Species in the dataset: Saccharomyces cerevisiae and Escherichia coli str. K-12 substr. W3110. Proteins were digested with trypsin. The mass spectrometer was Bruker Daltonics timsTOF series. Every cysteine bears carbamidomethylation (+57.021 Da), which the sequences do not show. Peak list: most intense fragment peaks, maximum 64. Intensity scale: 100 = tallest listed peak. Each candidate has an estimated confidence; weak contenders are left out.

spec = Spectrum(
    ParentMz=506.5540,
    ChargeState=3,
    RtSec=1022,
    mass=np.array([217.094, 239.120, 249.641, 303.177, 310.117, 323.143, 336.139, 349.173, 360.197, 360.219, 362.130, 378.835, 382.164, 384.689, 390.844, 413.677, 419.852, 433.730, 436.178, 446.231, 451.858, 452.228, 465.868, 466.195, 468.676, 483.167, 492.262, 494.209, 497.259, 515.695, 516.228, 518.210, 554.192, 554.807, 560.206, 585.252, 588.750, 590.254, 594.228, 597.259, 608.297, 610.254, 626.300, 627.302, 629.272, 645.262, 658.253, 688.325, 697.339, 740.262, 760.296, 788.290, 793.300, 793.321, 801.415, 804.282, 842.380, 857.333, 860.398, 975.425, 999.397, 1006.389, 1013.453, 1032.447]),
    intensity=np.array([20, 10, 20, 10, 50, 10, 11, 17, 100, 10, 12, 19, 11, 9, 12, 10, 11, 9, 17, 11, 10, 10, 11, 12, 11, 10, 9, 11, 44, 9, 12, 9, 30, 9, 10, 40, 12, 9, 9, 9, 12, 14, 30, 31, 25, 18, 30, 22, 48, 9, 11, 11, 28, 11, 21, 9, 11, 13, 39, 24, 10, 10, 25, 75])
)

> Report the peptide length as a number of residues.
A total of 13 residues.

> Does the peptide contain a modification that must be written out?
Negative.

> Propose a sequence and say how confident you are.
NFSHGDYAEHGQR (0.99)

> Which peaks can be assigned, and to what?
y2 (303.177); HGQ internal (323.143); y6++ (349.173); y3 (360.197); y4 (497.259); y10++ (585.252); y5-H2O (608.297); y5 (626.300); b6 (658.253); y6 (697.339); b7-NH3 (804.282); y7-H2O (842.380); y7 (860.398); y8 (975.425); y9 (1032.447)

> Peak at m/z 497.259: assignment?
Identity of m/z 497.259: y4 - the last 4 residues (HGQR), charge 1+.

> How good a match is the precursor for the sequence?
Computed m/z 506.5554, giving -2.8 ppm error.

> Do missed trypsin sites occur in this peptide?
Zero missed sites.